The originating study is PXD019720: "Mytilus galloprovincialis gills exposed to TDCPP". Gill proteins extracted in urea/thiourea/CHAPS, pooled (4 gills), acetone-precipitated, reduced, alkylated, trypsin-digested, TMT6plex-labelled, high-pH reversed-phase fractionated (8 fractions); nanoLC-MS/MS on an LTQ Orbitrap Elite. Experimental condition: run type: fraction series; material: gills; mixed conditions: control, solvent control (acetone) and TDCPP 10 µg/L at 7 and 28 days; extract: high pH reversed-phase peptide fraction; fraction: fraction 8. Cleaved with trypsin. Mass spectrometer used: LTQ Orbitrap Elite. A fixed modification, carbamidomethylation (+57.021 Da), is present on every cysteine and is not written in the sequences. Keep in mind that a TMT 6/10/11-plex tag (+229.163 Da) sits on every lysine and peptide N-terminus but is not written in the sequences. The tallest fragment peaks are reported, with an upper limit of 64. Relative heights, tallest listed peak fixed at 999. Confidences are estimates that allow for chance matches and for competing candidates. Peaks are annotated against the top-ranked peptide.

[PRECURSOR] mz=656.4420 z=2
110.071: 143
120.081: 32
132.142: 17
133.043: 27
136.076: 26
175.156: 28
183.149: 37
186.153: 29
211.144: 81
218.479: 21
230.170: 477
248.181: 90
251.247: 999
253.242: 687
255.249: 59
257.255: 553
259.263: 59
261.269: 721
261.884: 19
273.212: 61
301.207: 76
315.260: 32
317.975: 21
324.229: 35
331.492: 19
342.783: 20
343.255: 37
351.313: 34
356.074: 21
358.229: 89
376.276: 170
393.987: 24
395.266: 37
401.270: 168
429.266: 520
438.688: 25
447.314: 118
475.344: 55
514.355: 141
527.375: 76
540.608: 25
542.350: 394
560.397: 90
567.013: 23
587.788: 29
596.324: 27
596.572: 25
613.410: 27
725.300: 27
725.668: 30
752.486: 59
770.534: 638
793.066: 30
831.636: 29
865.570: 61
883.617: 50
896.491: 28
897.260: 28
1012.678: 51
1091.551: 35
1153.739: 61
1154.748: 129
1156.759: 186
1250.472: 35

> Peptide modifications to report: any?
No.

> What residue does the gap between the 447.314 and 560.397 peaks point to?
They sit 113.083 apart, and that matches leucine or isoleucine (L/I) (residue mass 113.084).

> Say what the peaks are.
230.170 -> intact tag; 273.212 -> a1; 301.207 -> b1; 324.229 -> int(IPL); 358.229 -> b2; 376.276 -> y1; 395.266 -> int(AIPL); 401.270 -> a3; 429.266 -> b3; 447.314 -> y2; 514.355 -> a4; 542.350 -> b4; 560.397 -> y3; 752.486 -> b6; 770.534 -> y5; 865.570 -> b7; 883.617 -> y6

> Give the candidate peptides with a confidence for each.
AGAIPLLAK
Conf.: very high, 99%